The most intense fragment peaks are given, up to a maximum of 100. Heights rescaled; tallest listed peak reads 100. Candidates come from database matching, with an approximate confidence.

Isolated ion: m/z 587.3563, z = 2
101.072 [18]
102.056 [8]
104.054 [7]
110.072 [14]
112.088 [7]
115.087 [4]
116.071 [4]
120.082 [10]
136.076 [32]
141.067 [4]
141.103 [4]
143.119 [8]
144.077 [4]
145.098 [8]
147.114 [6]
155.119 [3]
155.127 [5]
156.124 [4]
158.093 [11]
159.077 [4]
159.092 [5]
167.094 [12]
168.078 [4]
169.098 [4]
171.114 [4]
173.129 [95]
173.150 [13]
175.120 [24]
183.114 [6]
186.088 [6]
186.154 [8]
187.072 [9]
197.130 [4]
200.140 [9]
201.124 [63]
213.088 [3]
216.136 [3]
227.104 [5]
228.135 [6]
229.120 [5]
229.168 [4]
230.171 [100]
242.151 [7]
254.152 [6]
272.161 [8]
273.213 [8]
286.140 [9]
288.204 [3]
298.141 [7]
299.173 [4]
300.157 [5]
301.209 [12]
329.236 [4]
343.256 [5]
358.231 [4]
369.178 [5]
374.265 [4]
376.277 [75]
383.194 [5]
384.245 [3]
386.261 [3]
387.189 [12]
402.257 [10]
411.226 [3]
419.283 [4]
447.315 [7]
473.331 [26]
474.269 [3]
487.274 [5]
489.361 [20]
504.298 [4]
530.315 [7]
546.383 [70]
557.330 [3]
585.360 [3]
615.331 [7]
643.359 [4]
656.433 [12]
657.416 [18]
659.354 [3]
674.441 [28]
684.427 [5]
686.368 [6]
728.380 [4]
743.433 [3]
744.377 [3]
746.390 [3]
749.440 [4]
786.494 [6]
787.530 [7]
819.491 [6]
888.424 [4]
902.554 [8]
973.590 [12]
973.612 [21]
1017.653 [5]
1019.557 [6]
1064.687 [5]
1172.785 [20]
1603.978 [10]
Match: TVADLQGLK[TMT6plex] [0.99]
Formula: C49[13C]4H93N12[15N]O16; Precursor error: +1.1 ppm; Share of listed intensity explained: 52%; Backbone bonds with an ion: 7 of 8; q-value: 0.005; Species: Cupriavidus necator
Ions assigned: 376.277 -> y1 +K[TMT6plex], 489.361 -> y2 +L, 546.383 -> y3 +G, 674.441 -> y4 +Q, 787.530 -> y5 +L, 902.554 -> y6 +D, 973.590 -> y7 +A, 201.124 -> b2 +TV, 272.161 -> b3 +A, 387.189 -> b4 +D, 656.433 -> y4-H2O, 657.416 -> y4-NH3, 183.114 -> b2-H2O, 254.152 -> b3-H2O, 369.178 -> b4-H2O, 173.129 -> a2, 286.140 -> internal VAD, 299.173 -> internal LQG, 300.157 -> internal ADL, 101.072 -> immonium Q, 230.171 -> whole tag

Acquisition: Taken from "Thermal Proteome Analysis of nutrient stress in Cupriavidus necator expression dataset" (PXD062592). Taxonomy: Cupriavidus necator H16. The proteins had been digested by trypsin. Tandem mass spectra were obtained on Q Exactive. The peak lists were processed by MaxQuant, which moves fragments of known charge to their 1+ m/z.